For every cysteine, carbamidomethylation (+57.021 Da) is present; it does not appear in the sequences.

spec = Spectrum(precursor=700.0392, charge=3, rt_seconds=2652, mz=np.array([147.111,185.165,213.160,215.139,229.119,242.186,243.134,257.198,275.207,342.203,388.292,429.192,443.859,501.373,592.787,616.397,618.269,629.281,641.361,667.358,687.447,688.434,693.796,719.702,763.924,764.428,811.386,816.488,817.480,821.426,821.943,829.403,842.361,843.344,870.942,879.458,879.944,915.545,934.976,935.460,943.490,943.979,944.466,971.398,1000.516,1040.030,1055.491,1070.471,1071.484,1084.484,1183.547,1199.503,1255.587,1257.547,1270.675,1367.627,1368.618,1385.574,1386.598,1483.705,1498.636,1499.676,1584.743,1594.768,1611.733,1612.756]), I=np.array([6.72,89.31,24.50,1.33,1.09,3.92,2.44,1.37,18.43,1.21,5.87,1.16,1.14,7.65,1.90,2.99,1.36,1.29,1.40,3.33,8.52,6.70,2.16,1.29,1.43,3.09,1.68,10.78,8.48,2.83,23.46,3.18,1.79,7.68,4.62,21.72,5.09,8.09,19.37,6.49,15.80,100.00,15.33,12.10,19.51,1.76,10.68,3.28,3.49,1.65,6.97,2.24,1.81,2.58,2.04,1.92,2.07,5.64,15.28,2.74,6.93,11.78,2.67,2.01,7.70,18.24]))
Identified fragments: y1 = 147.111, y2 = 275.207, y3 = 388.292, y4 = 501.373, y5 = 616.397, y6 = 687.447, y7 = 816.488, y8 = 915.545, y13++ = 763.924, y16++ = 943.490, b2 = 213.160, b3 = 342.203, b7 = 829.403, b9 = 1055.491, b10 = 1183.547, y2-H2O = 257.198, y16-NH3++ = 934.976, b7-H2O = 811.386, a2 = 185.165, internal IE-CO = 215.139, internal VE = 229.119, internal IK = 242.186, internal IE = 243.134
Best hit: VIEDDRTPEQVEADLIKK
Conf.: very high, 99%
Mods: none
Error: +0.2 ppm
Matched intensity: 42%
Bonds covered: 13 of 17
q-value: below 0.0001
Source protein: Tricalbin (SMACR_02980, A0A8S8ZX74)
Protein's organism: Sordaria macrospora
Precursor neutral mass: 2097.096 Da
Residues the ladder does not order: V1-I2, R6-T7, P8-E9

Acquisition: Species: Sordaria macrospora. Sample conditions: strain: R19027 (wild type); genotype: wild type; genome: PRJNA391581; material: mycelium; time: 7 days; medium: BMM liquid medium; method: trypsin digestion, pH 8. Proteins were cut into peptides with trypsin.